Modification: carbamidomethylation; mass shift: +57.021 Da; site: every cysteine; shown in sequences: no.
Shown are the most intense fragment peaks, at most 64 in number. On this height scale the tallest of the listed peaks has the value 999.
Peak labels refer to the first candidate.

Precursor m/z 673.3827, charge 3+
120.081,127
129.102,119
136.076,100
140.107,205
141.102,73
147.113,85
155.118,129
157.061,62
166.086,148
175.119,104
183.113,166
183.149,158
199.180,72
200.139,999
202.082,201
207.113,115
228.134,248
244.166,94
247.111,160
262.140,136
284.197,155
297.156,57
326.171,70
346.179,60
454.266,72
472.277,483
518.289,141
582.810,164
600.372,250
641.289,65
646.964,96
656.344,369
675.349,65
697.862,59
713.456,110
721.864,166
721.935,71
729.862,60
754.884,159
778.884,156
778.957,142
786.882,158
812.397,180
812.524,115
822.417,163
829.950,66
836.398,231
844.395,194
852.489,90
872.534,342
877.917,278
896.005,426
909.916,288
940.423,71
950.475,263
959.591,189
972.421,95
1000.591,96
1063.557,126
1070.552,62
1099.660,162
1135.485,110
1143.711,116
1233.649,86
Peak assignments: [(147.113, "y1 +K"), (262.140, "y2 +D"), (472.277, "y4 +PI"), (600.372, "y5 +K"), (713.456, "y6 +I"), (812.524, "y7 +V"), (959.591, "y8 +F"), (1143.711, "y9 +K(+56.03)"), (721.935, "y11(2+) +DK(+56.03)"), (778.957, "y12(2+) +N"), (852.489, "y13(2+) +F"), (896.005, "y14(2+) +S"), (228.134, "b2 +NI"), (129.102, "y1-H2O"), (454.266, "y4-H2O"), (297.156, "b3-H2O"), (200.139, "a2"), (326.171, "int. PID"), (120.081, "imm F")]
Sequence: NISFNDK(+56.03)K(+56.03)FVIKPIDK (90%)
Molecular formula: C95H152N22O26
Precursor mass error: +0.7 ppm
Matched intensity: 38%
Cleavages seen: 12 of 15
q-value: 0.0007
Precursor neutral mass: 2017.126 Da

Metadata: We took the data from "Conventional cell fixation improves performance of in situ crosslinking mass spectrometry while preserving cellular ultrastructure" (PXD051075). Organisms in this study: Escherichia coli and Homo sapiens. Protease used: trypsin. Fragmentation: HCD; instrument: Orbitrap Eclipse.